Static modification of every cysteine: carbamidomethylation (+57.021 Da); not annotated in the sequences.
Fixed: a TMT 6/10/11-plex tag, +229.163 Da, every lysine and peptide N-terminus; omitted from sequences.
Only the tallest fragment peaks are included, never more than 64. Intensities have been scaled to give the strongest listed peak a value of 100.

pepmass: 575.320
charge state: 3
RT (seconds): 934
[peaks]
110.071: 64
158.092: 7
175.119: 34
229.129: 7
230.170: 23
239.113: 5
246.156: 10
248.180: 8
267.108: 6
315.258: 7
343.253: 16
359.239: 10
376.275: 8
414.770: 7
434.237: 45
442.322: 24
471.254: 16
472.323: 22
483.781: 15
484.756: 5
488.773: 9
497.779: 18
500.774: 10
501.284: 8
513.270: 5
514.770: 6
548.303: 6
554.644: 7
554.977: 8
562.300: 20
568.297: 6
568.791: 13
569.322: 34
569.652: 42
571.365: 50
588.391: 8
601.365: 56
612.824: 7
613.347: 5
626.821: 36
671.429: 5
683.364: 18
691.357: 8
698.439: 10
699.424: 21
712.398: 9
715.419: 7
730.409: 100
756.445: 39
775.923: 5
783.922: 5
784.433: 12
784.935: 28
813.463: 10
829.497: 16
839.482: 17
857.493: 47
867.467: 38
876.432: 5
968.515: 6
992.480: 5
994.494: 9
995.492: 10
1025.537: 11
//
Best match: IVEQGTHEELIAR [high, 99%]
PTMs: only the fixed ones
Formula: C72[13C]4H127N20[15N]O24
Calculated mass: 1722.9467 Da
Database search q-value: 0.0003
From protein: Uncharacterized protein (CTHT_0072760, G0SG01)
Taxon: Chaetomium thermophilum
Observed mass: 1722.938 Da
Fragment ions: y6 = 730.409; imm. H = 110.071; y5 = 601.365; b3 = 571.365; b6 = 857.493; y7++ = 434.237; parent-NH3+++ = 569.652; b5 = 756.445; y7 = 867.467; b9++ = 626.821; parent-H2O+++ = 569.322; y1 = 175.119; b2 = 442.322; intact tag = 230.170; y4 = 472.323; b4 = 699.424; b8++ = 562.300; b7++ = 497.779; b10++ = 683.364; b6-H2O = 839.482; a6 = 829.497; b1 = 343.253; y10-NH3++ = 568.791; y9 = 1025.537; y3 = 359.239; y2 = 246.156; b7-H2O++ = 488.773; y6-H2O = 712.398; y12++ = 691.357; y1-NH3 = 158.092; a1 = 315.258; y2-NH3 = 229.129; y10-H2O++ = 568.297; internal HE = 267.108; y8 = 968.515; y9++ = 513.270; internal TH = 239.113; y8++ = 484.756; a4 = 671.429

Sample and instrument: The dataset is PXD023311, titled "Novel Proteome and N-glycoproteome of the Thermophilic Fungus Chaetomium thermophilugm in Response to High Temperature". The sample was taken from Thermochaetoides thermophila. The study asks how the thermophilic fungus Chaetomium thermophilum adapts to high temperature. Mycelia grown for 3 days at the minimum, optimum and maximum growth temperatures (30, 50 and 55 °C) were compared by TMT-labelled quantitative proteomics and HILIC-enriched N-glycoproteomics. Experimental condition: strain: CGMCC 3.17990; material: mycelium; medium: CCM medium; time: 3 days growth; temperature: 30, 50 and 55 °C mixed in one TMT set; fraction: 7. Protease: trypsin. Recorded with HCD fragmentation (instrument: Q Exactive Plus).